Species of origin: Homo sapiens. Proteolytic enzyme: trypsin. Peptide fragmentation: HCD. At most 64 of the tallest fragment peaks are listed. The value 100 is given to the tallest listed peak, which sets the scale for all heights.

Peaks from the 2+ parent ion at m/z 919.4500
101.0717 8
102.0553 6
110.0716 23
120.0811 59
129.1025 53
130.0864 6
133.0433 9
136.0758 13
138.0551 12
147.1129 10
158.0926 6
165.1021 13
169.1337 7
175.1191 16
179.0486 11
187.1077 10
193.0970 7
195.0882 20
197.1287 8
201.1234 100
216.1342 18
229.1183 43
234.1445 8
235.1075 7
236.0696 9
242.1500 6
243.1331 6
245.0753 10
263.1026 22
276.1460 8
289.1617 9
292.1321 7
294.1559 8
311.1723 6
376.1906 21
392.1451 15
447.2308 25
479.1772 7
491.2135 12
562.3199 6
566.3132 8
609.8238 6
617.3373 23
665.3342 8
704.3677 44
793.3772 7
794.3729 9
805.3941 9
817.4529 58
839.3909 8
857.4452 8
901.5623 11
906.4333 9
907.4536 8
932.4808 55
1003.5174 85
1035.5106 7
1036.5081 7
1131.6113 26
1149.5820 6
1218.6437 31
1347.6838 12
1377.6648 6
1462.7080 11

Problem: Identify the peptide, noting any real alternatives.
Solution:
1. DIFDESKADLSGIASGGR (confidence 99%)

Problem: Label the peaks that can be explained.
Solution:
175.1191: y1
289.1617: y3
447.2308: y5
617.3373: y7
704.3677: y8
817.4529: y9
932.4808: y10
1003.5174: y11
1131.6113: y12
566.3132: y12++
1218.6437: y13
609.8238: y13++
1347.6838: y14
805.3941: y16++
229.1183: b2
376.1906: b3
491.2135: b4
1462.7080: b14
158.0926: y1-NH3
201.1234: a2
216.1342: internal SK
235.1075: internal FD-CO
242.1500: internal GIA
245.0753: internal DE
263.1026: internal FD
392.1451: internal FDE
479.1772: internal FDES
102.0553: Imm-E
120.0811: Imm-F

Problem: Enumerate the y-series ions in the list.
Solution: y1, y3, y5, y7, y8, y9, y10, y11, y12, y13, y14 and y16.

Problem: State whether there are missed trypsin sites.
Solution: Count: 1. Location: after K7.